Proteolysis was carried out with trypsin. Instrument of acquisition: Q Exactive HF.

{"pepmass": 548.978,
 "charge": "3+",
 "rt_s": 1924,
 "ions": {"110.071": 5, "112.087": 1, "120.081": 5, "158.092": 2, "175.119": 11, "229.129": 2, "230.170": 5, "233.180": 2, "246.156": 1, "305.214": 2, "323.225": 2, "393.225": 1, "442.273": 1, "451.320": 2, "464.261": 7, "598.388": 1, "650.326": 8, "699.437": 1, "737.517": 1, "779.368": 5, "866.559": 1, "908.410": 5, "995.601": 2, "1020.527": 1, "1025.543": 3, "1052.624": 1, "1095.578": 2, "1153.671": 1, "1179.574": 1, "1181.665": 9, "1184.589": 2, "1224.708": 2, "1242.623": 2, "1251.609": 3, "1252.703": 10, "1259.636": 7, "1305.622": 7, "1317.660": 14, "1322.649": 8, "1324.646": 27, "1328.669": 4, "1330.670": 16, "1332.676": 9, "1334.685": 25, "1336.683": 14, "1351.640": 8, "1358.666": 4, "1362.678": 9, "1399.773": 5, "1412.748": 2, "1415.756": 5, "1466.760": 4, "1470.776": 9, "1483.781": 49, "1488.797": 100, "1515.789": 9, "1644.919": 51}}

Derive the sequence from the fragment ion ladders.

Precursor: m/z 548.978; charge: 3+; neutral mass: 1643.912 Da.

y series, reading in from the C-terminus, initial value water plus a proton (19.018):
y1 175.119: +156.101 = R
y2 246.156: +71.037 = A
y3 393.225: +147.069 = F
y4 464.261: +71.036 = A
y(n) 650.326: +186.065 = a gap consistent with W, or A + D, or E + G
y(n) 779.368: +129.042 = E
y(n) 908.410: +129.042 = E
Whole peptide (MH+) minus the last y ion: 736.51 = K(+304.21) with the terminal +304.21

b ladder from the N-terminus, baseline proton = 1.007:
b1 737.517: +736.510 = K(+304.21) with the terminal +304.21
b2 866.559: +129.042 = E
b3 995.601: +129.042 = E
b4 1052.624: +57.023 = G
b5 1181.665: +129.041 = E
b6 1252.703: +71.038 = A
b7 1399.773: +147.070 = F
From the last b ion up to MH+ less water: 227.14 = a gap consistent with A + R, or L/I + N, or Q + V

The matched sequence, [TMTpro]-K[TMTpro]EEGEAFAR, has a theoretical mass of 1643.913 Da.

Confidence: 99%
Annotated peaks:
112.087: imm. R-17
120.081: imm. F
158.092: y1-17
175.119: y1
229.129: y2-17
246.156: y2
305.214: tag ion
393.225: y3
464.261: y4
650.326: y6
737.517: b1
779.368: y7
866.559: b2
908.410: y8
995.601: b3
1052.624: b4
1153.671: a5
1181.665: b5
1224.708: a6
1252.703: b6
1399.773: b7
1644.919: precursor